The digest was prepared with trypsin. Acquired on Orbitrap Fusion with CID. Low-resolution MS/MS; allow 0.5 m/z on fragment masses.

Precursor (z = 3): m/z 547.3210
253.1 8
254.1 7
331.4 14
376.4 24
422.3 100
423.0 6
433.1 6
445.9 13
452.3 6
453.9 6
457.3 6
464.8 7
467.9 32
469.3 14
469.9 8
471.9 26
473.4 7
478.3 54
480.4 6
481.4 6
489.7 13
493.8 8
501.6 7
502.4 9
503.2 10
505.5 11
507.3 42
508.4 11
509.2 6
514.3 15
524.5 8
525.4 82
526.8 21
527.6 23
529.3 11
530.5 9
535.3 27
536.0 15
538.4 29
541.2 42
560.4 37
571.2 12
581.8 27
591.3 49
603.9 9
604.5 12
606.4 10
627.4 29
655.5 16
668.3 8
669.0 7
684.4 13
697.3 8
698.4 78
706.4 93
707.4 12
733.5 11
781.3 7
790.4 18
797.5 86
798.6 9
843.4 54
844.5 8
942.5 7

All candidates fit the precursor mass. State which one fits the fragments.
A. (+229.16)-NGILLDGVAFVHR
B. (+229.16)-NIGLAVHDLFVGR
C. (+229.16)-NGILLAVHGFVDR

Select B ((+229.16)-NIGLAVHDLFVGR). How many b and y ions does each candidate match? 4 for A, 19 for B and 6 for C.

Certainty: 0.99
Fragment matches:
478.3,y(4)+
591.3,y(5)+
706.4,y(6)+
843.4,y(7)+
422.3,y(7)++
942.5,y(8)+
471.9,y(8)++
507.3,y(9)++
376.4,y(10)+++
457.3,b(2)+
514.3,b(3)+
627.4,b(4)+
698.4,b(5)+
797.5,b(6)+
467.9,b(7)++
525.4,b(8)++
581.8,b(9)++
655.5,b(10)++
733.5,b(12)++
541.2,precursor-H2O+++
707.4,y(6)+ M+1
798.6,b(6)+ M+1
844.5,y(7)+ M+1